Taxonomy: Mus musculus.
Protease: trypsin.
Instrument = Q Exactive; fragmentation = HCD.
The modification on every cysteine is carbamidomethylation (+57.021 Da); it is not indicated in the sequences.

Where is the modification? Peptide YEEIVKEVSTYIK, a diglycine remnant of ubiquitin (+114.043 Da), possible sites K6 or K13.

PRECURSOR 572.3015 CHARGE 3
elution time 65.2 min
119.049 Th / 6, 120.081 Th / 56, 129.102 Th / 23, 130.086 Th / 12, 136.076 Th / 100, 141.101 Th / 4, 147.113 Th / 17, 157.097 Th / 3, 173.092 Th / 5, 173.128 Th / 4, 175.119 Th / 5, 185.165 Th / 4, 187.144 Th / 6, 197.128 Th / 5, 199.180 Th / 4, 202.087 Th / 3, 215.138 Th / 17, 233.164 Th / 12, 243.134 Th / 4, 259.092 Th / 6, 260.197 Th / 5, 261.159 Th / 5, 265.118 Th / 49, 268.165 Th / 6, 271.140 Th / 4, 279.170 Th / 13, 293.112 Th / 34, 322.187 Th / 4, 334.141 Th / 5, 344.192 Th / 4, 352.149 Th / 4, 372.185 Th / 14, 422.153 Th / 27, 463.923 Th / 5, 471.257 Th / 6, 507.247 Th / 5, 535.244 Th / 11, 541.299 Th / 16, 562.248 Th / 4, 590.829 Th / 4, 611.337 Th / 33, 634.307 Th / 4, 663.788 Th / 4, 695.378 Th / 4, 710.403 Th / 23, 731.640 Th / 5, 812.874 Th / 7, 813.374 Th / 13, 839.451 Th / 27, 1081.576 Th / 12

The assignment to K6 agrees with y5 at 611.337, y6 at 710.403 and y7 at 839.451, while the assignment to K13 does not. Assigned site K6: YEEIVK(gg)EVSTYIK.

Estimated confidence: near certain, 99%
Fragment annotation:
y1-H2O: 129.10
y1-NH3: 130.09
immonium Y: 136.08
y1: 147.11
internal EI-CO: 215.14
internal EI: 243.13
internal EE: 259.09
y2: 260.20
a2: 265.12
b2: 293.11
internal STY-H2O: 334.14
internal K(gg)E-CO: 344.19
internal STY: 352.15
internal K(gg)E: 372.19
b3: 422.15
internal VK(gg)E: 471.26
a4: 507.25
b4: 535.24
y8 2+: 541.30
y9 2+: 590.83
y5: 611.34
b5: 634.31
y6: 710.40
y7: 839.45
y8: 1081.58